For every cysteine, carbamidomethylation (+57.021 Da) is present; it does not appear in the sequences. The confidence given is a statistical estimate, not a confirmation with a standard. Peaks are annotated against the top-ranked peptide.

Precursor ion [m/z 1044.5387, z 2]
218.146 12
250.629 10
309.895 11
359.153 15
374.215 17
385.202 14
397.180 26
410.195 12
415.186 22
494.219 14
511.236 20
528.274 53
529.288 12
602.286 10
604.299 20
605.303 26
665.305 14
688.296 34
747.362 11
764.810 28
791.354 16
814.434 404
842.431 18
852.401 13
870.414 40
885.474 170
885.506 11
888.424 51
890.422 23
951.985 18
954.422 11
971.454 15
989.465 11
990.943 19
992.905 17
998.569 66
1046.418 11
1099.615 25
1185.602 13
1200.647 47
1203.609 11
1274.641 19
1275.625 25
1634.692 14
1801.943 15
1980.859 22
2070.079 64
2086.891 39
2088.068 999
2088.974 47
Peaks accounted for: 374.215 [y3], 397.180 [b4-H2O], 415.186 [b4], 528.274 [b5], 604.299 [y5], 688.296 [b6], 814.434 [y7], 870.414 [b8-H2O], 885.474 [y8], 888.424 [b8], 951.985 [y17(2+)], 971.454 [b9-H2O], 989.465 [b9], 998.569 [y9], 1099.615 [y10], 1185.602 [b11-H2O], 1200.647 [y11], 1203.609 [b11], 1274.641 [b12], 1801.943 [y16], 2088.068 [precursor]
Ranking: {"GQTQICTVTTLAPLTEAQR": 0.99}
Formula: C87H150N26O31S
Monoisotopic mass: 2087.0681 Da
Error: -2.5 ppm
Matched intensity: 79%
Cleavages seen: 12 of 18
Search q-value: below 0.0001

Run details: Digestion: trypsin.